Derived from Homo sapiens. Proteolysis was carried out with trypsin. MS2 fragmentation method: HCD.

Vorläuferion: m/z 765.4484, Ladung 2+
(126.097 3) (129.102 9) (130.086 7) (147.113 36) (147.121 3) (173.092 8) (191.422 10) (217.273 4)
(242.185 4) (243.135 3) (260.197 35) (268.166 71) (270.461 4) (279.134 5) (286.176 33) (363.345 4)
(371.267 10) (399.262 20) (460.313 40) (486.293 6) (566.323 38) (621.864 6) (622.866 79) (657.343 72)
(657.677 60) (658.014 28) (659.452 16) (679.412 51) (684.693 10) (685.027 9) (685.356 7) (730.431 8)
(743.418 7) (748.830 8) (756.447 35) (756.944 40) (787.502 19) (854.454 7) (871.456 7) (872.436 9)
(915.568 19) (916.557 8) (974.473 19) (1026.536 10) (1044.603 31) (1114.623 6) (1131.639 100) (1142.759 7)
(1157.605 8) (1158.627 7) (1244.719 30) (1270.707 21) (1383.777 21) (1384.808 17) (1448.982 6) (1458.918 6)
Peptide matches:
1. ATIISEQQAKSLLK [confident]
Elemental formula: C67H120N18O22 | Precursor mass error: -0.1 ppm | Share of listed intensity explained: 70% | Cleavages seen: 11 of 13 | Precursor neutral mass: 1528.882 Da
Ion assignments:
y1-H2O	129.10
y1-NH3	130.09
y1	147.11
b2	173.09
y2-H2O	242.19
y2	260.20
b3-H2O	268.17
b3	286.18
a4	371.27
b4	399.26
y4	460.31
b5	486.29
y10++	566.32
y11++	622.87
y6	659.45
y12++	679.41
precursor-H2O++	756.45
precursor-NH3++	756.94
y7	787.50
b8	871.46
y8	915.57
y9	1044.60
y10-NH3	1114.62
y10	1131.64
b11	1157.61
y11	1244.72
b12	1270.71
b13	1383.78